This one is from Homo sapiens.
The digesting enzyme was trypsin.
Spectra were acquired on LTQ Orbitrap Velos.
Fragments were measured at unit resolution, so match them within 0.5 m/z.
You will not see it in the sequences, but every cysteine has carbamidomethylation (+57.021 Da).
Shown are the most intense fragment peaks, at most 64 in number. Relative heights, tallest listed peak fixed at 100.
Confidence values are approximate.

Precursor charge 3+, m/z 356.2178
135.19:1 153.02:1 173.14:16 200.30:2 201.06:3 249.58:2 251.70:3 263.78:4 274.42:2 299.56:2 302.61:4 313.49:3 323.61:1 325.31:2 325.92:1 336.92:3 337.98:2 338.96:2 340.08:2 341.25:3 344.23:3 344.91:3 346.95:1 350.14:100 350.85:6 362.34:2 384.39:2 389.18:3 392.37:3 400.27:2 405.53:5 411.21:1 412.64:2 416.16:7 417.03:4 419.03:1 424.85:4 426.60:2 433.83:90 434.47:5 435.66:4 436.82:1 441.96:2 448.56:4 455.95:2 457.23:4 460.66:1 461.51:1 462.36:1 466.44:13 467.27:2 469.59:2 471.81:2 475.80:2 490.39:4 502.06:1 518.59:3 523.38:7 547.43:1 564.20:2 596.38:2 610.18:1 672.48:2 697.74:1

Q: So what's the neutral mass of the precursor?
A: Taking the proton mass 1.00728 off the m/z and then multiplying by 3 gives 1065.632 Da.

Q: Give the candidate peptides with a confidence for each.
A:
- SLGHGLINKK [99%]

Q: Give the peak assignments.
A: 173.14 is a2, 201.06 is b2, 336.92 is y6 2+, 350.14 is precursor-H2O 3+, 389.18 is y3, 433.83 is y8 2+, 490.39 is y9 2+

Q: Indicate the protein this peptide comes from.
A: WD repeat-containing protein 36 (WDR36, Q8NI36), residues 361 to 370.